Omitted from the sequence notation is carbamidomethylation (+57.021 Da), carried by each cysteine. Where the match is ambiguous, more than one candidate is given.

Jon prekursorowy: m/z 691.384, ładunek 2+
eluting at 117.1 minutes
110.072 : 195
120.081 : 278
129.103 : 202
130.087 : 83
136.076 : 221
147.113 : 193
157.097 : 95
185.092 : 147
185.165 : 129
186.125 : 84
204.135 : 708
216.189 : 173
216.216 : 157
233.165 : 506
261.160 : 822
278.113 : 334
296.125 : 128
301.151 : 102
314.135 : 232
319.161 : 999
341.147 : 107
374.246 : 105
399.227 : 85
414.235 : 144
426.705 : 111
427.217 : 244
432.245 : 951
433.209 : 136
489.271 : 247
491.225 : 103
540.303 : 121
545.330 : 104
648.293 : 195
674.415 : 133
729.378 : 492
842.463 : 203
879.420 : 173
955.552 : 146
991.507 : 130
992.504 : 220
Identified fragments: {"y1-18": 129.10, "y1-17": 130.09, "y1": 147.11, "a2": 157.10, "b2": 185.09, "b3-18": 296.13, "b3": 314.14, "int. PDQ": 341.15, "a4": 399.23, "b4": 427.22, "b5": 540.30, "y6": 729.38, "y7": 842.46, "y8": 955.55}
ID: PSELLLPDQIEK (prob. 0.99)
Theoretical neutral mass: 1380.7500 Da; Cleavages seen: 6 of 11; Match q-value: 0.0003; Species: Homo sapiens; Peptide ends: one end was not made by the enzyme; Residues whose order the peaks leave open: P1-S2, P7-E11

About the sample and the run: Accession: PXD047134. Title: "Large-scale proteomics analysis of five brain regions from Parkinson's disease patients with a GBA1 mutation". Source organism: Homo sapiens. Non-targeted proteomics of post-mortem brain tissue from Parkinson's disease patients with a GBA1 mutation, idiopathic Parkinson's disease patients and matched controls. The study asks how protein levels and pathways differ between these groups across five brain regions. Experimental condition: material: brain tissue; clinical group: idiopathic Parkinson's disease. Proteins were cut into peptides with trypsin. Note that the data were acquired on Q Exactive HF with HCD fragmentation.